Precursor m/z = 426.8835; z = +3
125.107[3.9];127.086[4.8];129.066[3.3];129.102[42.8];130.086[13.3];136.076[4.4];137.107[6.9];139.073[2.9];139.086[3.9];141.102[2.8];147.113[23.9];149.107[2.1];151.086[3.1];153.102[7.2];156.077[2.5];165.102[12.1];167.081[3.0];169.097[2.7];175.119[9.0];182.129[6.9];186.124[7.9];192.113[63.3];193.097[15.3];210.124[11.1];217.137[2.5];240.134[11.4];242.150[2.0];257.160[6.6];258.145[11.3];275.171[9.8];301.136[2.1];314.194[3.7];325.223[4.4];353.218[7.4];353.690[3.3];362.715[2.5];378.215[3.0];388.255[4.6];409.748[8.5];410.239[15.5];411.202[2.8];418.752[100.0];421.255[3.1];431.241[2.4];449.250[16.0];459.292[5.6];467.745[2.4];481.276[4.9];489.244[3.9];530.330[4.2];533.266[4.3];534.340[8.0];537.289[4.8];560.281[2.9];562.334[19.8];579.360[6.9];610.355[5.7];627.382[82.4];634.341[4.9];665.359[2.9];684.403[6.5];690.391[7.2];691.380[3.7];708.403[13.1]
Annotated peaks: 147.113 y1 +K, 353.690 y5(2+), 411.202 y6(2+) +D, 467.745 y7(2+) +I, 533.266 y8(2+) +M, 129.102 y1-18, 130.086 y1-17, 186.124 a2
Leading candidate: NVMIDHEHRK
Estimated probability: 60%
Measured neutral mass: 1277.629 Da

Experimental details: Organism(s): Homo sapiens. Recorded for this sample: strain: MOLM-14; material: cells; genotype: NRAS G12C; extract: multiplexed kinase inhibitor bead enrichment. Protease: trypsin. The spectra come from Q Exactive HF, and fragmentation was by HCD.